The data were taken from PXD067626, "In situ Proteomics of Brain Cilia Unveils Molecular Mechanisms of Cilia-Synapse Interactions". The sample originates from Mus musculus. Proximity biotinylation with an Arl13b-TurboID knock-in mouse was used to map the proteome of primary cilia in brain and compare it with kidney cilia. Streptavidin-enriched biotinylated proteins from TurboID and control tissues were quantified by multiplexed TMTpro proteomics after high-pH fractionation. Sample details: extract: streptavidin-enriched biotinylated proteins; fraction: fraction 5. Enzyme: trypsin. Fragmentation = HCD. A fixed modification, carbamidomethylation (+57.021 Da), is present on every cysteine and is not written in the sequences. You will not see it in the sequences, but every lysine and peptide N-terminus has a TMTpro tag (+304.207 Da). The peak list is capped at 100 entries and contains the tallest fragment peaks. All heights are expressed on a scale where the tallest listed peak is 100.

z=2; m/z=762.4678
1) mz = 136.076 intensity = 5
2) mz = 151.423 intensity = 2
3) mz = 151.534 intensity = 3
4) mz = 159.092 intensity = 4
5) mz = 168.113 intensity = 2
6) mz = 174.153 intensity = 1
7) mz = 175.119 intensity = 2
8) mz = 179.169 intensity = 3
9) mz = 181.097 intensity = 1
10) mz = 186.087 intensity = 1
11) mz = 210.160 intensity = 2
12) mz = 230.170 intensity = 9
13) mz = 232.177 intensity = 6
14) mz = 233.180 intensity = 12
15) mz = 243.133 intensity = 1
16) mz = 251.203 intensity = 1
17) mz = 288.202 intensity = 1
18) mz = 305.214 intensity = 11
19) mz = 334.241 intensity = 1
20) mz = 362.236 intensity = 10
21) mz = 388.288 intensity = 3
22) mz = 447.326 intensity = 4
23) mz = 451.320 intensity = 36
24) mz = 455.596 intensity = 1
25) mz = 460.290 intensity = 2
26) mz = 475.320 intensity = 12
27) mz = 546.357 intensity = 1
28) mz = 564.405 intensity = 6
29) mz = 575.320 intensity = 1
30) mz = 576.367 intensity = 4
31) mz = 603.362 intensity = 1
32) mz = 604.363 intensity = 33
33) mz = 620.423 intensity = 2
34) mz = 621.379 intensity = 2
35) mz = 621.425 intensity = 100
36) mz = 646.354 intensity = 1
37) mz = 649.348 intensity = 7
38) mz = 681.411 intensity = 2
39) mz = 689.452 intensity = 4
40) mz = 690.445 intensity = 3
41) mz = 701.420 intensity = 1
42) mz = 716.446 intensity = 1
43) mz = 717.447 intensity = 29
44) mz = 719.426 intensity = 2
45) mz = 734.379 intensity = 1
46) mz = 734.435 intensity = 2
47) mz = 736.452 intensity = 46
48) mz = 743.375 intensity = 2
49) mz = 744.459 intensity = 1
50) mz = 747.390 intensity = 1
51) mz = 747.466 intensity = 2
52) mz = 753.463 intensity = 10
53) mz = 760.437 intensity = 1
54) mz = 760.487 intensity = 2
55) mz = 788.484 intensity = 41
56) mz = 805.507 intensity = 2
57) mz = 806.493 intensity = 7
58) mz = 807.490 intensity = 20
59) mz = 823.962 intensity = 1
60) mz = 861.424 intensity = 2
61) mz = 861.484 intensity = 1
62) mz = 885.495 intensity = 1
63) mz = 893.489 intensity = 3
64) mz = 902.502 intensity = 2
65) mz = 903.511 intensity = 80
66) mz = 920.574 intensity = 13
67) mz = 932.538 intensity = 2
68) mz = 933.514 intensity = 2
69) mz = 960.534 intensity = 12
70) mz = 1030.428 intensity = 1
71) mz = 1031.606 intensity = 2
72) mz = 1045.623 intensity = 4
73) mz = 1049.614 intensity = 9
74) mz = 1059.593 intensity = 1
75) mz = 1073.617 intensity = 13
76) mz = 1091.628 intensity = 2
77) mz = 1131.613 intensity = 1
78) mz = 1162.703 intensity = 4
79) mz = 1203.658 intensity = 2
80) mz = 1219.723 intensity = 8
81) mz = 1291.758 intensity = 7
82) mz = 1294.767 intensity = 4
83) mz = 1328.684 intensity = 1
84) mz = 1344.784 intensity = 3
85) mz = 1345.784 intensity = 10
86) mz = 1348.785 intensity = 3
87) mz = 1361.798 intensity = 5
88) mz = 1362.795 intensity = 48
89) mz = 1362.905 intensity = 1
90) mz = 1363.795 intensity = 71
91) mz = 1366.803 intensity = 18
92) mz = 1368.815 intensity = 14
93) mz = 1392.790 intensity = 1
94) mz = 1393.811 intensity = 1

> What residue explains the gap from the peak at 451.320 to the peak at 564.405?
The difference is 113.085, which corresponds to leucine or isoleucine (L/I), residue mass 113.084.

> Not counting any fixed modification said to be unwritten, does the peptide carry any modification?
Affirmative: deamidation on N6.

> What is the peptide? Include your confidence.
GLELAN[+0.9840]GIK
Probability correct: 99%

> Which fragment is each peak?
y1 +K	451.320
y2 +I	564.405
y3 +G	621.425
y4 +N[+0.9840]	736.452
y5 +A	807.490
y6 +L	920.574
y7 +E	1049.614
y8 +L	1162.703
b1 +G	362.236
b2 +L	475.320
b3 +E	604.363
b4 +L	717.447
b5 +A	788.484
b6 +N[+0.9840]	903.511
b7 +G	960.534
b8 +I	1073.617
y4-NH3	719.426
y7-H2O	1031.606
b6-H2O	885.495
a1	334.241
a2	447.326
a3	576.367
a4	689.452
a5	760.487
a7	932.538
a8	1045.623
parent-H2O++	753.463
internal-LE	243.133
tag ion	305.214